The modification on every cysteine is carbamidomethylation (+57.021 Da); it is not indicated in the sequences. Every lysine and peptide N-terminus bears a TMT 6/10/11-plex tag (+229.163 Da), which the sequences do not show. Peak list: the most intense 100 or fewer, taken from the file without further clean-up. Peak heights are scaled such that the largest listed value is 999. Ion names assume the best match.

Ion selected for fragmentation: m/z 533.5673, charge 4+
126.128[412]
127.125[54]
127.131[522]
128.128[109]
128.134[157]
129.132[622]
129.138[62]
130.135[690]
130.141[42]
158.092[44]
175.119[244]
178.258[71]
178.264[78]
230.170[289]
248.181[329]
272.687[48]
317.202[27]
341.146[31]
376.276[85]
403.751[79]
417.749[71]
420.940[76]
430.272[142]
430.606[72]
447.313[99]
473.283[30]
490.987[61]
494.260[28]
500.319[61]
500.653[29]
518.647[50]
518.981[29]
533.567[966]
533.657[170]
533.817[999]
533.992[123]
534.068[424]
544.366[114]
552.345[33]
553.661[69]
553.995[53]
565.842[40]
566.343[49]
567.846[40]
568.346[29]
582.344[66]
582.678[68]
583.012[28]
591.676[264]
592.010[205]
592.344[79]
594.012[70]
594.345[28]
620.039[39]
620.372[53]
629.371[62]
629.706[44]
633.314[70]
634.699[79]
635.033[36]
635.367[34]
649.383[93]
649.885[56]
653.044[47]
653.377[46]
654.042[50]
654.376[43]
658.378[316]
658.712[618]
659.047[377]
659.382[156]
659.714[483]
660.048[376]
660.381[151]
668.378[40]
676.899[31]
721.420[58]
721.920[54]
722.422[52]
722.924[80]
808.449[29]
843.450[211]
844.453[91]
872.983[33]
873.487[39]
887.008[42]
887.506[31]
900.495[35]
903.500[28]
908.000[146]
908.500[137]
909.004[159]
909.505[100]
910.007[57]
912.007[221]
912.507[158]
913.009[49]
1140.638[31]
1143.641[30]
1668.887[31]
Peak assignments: tag reporter (126.128), tag reporter (127.125), tag reporter (127.131), tag reporter (128.128), tag reporter (128.134), tag reporter (129.132), tag reporter (129.138), tag reporter (130.135), tag reporter (130.141), y1-NH3 (158.092), y1 (175.119), tag ion (230.170), b1 (317.202), b3++ (417.749), b5+++ (430.272), b5+++ iso1 (430.606), y4 (473.283), b7+++ (500.319), b7+++ iso1 (500.653), p++++ (533.567), p++++ iso1 (533.817), p++++ iso2 (534.068), y10+++ (552.345), b8+++ (553.661), b8+++ iso1 (553.995), b9+++ (591.676), b9+++ iso1 (592.010), b9+++ iso2 (592.344), b10+++ (629.371), b10+++ iso1 (629.706), y5 (633.314), y9++ (649.383), y9++ iso1 (649.885), b11+++ (653.044), b11+++ iso1 (653.377), y7 (843.450), y7 iso1 (844.453), b9++ (887.008), b9++ iso1 (887.506)
Match: SCKPKPICNLAR [99%]
Modified residues: only the fixed ones
Formula: C84[13C]12H166N23[15N]3O23S2
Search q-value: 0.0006

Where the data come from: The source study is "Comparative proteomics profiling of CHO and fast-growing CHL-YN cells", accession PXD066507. The analysed material came from Cricetulus griseus. The study compares the proteomes of antibody-producing Chinese hamster lung (CHL-YN) cells, antibody-producing CHO-K1 cells and Chinese hamster lung tissue. The aim is to find which features of the fast-growing CHL-YN host come from the tissue and which are unique to the cell line. Biological triplicates of each group were TMT10plex-labelled, pooled and fractionated into 24 fractions, so each run holds all groups. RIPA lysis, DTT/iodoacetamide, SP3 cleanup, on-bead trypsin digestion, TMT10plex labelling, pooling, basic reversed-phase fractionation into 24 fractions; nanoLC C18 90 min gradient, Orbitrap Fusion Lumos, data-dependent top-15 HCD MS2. Recorded for this sample: tmt channels: CHO-K1-IgG cells, CHL-YN-IgG cells, lung tissue (triplicates); fraction: 23. The peptides result from digestion with trypsin. The instrument was Orbitrap Fusion Lumos, and the fragmentation method was HCD.